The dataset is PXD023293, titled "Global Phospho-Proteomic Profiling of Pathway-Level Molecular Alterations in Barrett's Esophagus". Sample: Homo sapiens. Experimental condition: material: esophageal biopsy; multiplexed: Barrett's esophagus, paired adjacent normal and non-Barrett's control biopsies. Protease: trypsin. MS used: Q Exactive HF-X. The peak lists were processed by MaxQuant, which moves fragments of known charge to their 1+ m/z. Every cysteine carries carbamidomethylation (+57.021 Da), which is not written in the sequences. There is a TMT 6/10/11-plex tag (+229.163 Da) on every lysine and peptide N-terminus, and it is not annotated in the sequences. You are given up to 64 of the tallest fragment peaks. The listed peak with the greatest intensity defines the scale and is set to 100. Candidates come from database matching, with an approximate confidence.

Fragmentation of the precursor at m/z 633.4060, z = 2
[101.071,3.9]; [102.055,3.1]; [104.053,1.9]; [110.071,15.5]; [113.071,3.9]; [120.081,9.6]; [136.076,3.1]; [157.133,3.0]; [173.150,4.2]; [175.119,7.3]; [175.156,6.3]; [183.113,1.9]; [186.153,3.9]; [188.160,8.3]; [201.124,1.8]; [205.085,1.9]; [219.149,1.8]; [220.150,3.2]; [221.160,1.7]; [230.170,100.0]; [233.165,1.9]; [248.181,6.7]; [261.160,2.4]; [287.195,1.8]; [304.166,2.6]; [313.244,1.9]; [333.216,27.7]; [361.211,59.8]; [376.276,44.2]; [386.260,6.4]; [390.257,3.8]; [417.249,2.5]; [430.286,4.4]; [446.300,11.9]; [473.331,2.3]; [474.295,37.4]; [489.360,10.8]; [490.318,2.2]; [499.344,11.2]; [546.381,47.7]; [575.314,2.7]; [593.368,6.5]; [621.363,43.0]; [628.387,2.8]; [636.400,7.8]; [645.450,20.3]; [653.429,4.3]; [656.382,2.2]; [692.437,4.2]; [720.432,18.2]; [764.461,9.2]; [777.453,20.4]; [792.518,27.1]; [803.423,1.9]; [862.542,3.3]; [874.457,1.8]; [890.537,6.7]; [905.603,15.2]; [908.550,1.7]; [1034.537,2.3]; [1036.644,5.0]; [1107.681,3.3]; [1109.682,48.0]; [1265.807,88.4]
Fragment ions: 376.276 (y1 +K), 489.360 (y2 +I), 546.381 (y3 +G), 645.450 (y4 +V), 792.518 (y5 +F), 905.603 (y6 +I), 361.211 (b1 +M), 474.295 (b2 +I), 621.363 (b3 +F), 720.432 (b4 +V), 777.453 (b5 +G), 890.537 (b6 +I), 333.216 (a1), 446.300 (a2), 593.368 (a3), 692.437 (a4), 862.542 (a6), 1265.807 (p), 233.165 (int(IF-CO)), 261.160 (int(IF)), 304.166 (int(FVG)), 417.249 (int(IFVG)), 104.053 (imm. M), 120.081 (imm. F), 230.170 (whole tag)
Match: MIFVGIK
Confidence: high, 99%
Modified residues: only the fixed ones; Mass error: -0.7 ppm; Share of listed intensity explained: 75%; Backbone bonds with an ion: 6 of 6